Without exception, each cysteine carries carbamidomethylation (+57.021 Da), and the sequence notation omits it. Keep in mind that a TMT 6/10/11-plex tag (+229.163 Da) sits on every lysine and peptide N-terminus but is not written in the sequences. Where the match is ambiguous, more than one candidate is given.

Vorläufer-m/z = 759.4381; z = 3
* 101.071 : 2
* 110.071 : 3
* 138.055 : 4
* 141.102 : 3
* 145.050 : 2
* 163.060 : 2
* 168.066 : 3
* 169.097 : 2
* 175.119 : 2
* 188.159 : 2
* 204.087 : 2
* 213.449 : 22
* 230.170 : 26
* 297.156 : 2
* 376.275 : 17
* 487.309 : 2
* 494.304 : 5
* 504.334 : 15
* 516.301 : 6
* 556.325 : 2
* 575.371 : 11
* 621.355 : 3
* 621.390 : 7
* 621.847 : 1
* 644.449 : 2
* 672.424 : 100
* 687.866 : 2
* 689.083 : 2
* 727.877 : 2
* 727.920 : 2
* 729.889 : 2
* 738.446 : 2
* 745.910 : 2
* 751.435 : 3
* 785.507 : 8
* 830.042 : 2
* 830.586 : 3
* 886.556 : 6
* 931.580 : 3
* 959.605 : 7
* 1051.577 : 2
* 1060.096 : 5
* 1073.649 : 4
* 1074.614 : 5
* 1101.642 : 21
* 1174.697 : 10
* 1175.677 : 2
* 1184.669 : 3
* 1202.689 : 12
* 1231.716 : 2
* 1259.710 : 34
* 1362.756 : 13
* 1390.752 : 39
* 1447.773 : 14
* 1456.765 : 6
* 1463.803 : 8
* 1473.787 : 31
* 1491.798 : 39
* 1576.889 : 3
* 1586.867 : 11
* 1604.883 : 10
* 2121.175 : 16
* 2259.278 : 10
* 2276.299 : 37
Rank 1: GKTNQNTGMTLPAQK
Probability: 99%
Other candidates: n/a
Mods: only the fixed ones
Molecular formula: C89[13C]12H173N24[15N]3O29S
Error: -0.1 ppm
Intensity explained: 77%
Bonds covered: 11 of 14
Source protein: Antiviral innate immune response receptor RIG-I (RIGI, O95786)
Measured neutral mass: 2275.292 Da
Peak identities: 101.071 = imm Q, 141.102 = internal PA-28, 169.097 = internal PA, 230.170 = cleaved tag, 297.156 = internal PAQ, 376.275 = y1, 487.309 = y2-17, 494.304 = b5(2+), 504.334 = y2, 575.371 = y3, 621.355 = b8-18(2+), 621.847 = b8-17(2+), 644.449 = b2, 672.424 = y4, 785.507 = y5, 886.556 = y6, 1073.649 = a6, 1074.614 = y8, 1101.642 = b6, 1174.697 = a7, 1184.669 = b7-18, 1202.689 = b7, 1231.716 = a8, 1259.710 = b8, 1362.756 = a9, 1390.752 = b9, 1463.803 = a10, 1473.787 = b10-18, 1491.798 = b10, 1576.889 = a11, 1586.867 = b11-18, 1604.883 = b11, 2276.299 = precursor

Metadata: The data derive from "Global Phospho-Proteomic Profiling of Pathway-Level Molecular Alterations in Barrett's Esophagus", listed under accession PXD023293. The sample was obtained from Homo sapiens. Digestion protease: trypsin. Measurements were performed with Q Exactive HF-X as the instrument. Peaks come from MaxQuant's processed lists, in which most multiply charged fragments are given as 1+.